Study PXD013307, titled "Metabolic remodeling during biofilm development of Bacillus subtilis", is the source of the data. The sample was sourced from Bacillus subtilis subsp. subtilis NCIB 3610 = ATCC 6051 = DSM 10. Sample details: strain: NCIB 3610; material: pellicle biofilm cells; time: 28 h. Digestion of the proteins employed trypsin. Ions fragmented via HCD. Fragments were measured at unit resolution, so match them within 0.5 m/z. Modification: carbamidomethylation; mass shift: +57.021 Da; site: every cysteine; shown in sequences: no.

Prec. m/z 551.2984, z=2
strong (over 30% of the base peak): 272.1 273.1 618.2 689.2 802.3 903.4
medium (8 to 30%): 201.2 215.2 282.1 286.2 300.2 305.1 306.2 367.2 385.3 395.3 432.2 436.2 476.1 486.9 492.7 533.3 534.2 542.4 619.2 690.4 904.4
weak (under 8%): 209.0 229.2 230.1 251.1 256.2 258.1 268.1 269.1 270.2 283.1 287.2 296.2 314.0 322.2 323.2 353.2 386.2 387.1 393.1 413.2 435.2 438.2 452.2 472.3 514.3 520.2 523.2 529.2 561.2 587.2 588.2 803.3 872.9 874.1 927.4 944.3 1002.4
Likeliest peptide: VVTLAGEAADR (0.99)
Modifications: none
Elemental formula: C46H80N14O17
Monoisotopic mass: 1100.5826 Da
Backbone bonds with an ion: 8 of 10
Source protein: Plipastatin synthase subunit D (ppsD, P94459)
Position in protein: 2792-2802
Measured neutral mass: 1100.582 Da
Residues the ladder does not order: A8-D10
Interpreted peaks:
272.1 → a(3)
282.1 → b(3)-H2O
300.2 → b(3)
385.3 → a(4)
395.3 → b(4)-H2O
413.2 → b(4)
432.2 → y(4)
452.2 → y(9)^2+
492.7 → y(10)-H2O^2+
523.2 → b(6)-H2O
542.4 → precursor-H2O^2+
561.2 → y(5)
618.2 → y(6)
619.2 → y(6) isotope
689.2 → y(7)
690.4 → y(7) isotope
802.3 → y(8)
803.3 → y(8) isotope
903.4 → y(9)
904.4 → y(9) isotope
927.4 → b(10)
1002.4 → y(10)